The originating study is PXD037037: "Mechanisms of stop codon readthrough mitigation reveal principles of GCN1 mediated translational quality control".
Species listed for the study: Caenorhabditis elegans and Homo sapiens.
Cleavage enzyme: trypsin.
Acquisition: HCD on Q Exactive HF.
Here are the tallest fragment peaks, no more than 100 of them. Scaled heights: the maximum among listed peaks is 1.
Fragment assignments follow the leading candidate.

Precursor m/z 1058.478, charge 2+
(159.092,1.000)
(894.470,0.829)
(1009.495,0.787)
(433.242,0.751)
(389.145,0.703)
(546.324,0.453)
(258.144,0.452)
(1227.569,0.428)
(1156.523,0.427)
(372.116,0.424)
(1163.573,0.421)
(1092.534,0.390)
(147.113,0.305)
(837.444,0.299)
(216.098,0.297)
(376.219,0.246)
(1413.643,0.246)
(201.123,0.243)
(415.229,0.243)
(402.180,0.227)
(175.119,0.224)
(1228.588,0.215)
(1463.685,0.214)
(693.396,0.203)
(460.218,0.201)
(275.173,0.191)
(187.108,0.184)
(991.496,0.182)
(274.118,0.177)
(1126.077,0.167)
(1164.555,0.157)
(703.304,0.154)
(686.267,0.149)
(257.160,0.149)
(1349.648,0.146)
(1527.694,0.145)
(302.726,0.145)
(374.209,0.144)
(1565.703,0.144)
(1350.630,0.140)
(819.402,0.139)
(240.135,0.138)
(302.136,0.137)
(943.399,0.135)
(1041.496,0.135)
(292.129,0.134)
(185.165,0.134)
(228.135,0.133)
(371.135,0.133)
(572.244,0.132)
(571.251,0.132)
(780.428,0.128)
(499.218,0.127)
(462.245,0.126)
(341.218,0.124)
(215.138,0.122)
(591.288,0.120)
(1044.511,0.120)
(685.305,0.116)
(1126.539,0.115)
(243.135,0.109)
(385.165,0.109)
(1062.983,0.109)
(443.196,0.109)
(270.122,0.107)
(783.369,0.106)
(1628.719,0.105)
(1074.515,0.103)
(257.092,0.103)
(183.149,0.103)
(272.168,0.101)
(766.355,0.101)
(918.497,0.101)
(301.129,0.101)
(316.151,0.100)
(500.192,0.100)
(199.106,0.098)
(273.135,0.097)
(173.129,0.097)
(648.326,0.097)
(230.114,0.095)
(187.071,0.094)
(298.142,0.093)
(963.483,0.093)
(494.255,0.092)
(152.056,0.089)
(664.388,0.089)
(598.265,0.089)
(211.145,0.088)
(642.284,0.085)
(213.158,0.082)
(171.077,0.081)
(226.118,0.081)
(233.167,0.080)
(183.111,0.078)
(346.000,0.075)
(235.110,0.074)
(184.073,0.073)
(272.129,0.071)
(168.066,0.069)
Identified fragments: 147.11 is y1 +K | 275.17 is y2 +Q | 376.22 is y3 +T | 433.24 is y4 +G | 546.32 is y5 +L | 693.40 is y6 +F | 780.43 is y7 +S | 837.44 is y8 +G | 894.47 is y9 +G | 1009.50 is y10 +N[Deamidated] | 1156.52 is y11 +M[Oxidation] | 1227.57 is y12 +A | 1413.64 is y13 +W | 1527.69 is y14 +N | 1628.72 is y15 +T | 274.12 is b2 +WS | 389.15 is b3 +D | 703.30 is b6 +VTN | 257.16 is y2-18 | 258.14 is y2-17 | 415.23 is y4-18 | 991.50 is y10-18 | 1092.53 is y11-64 | 1163.57 is y12-64 | 1349.65 is y13-64 | 1463.69 is y14-64 | 371.14 is b3-18 | 571.25 is b5-18 | 943.40 is b8-17 | 173.13 is internal VT-28 | 183.11 is internal VT-18 | 201.12 is internal VT | 216.10 is internal TN | 230.11 is internal TQ | 235.11 is internal SF | 273.14 is internal NW-28 | 292.13 is internal GSF | 298.14 is internal DVT-18 | 301.13 is internal NW | 302.14 is internal SDV | 316.15 is internal DVT | 402.18 is internal TNW | 159.09 is imm. W
Best match: WSDVTNWAM[Oxidation]N[Deamidated]GGSFLGTQK
Certainty: 0.99
Modifications: oxidation on M9 and deamidation on N10; Formula: C93H134N24O31S; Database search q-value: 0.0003; Species: Caenorhabditis elegans; Order not fixed by the main ion series: W1-S2